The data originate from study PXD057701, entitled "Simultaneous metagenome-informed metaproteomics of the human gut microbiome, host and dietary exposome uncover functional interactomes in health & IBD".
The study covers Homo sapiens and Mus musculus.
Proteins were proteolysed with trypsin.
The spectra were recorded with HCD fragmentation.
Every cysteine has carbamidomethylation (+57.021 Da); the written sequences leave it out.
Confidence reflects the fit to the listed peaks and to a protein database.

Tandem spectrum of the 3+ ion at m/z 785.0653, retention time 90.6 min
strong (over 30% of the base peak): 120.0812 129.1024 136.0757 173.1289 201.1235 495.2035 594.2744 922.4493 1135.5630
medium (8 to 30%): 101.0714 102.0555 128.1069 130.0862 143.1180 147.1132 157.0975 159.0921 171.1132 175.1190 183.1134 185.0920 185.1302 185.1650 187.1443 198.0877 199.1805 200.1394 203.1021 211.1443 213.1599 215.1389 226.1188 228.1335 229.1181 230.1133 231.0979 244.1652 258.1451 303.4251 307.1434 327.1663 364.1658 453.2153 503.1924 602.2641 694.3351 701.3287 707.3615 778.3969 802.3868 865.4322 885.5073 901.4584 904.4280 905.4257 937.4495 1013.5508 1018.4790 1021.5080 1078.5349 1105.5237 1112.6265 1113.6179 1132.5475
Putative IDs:
* VTPGSTCVVFGLGGVGSAIVMGCK - 99%
Mods: only the fixed ones | Molecular formula: C101H169N27O31S3 | Calculated monoisotopic mass: 2352.1640 Da | Bond coverage: 16 of 23 | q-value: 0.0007 | Stretches of unproven order: V1-T2, P3-V8, F10-G11
Peak labels:
922.4493  y9
120.0812  imm. F
129.1024  y1-18
495.2035  y4
173.1289  a2
594.2744  y5
201.1235  b2
1135.5630  y12
364.1658  y3
147.1132  y1
228.1335  int GLG
865.4322  y8
905.4257  y9-17
707.3615  y6
778.3969  y7
602.2641  int PGSTCV
1078.5349  y11
1105.5237  b11
185.1650  int IV-28
171.1132  int GL
901.4584  b9
143.1180  int GL-28
307.1434  y2
802.3868  b8
904.4280  y9-18
1021.5080  y10
157.0975  int GV
213.1599  int IV
183.1134  b2-18
503.1924  int PGSTC
453.2153  y9-17(2+)
130.0862  y1-17
185.1302  int AI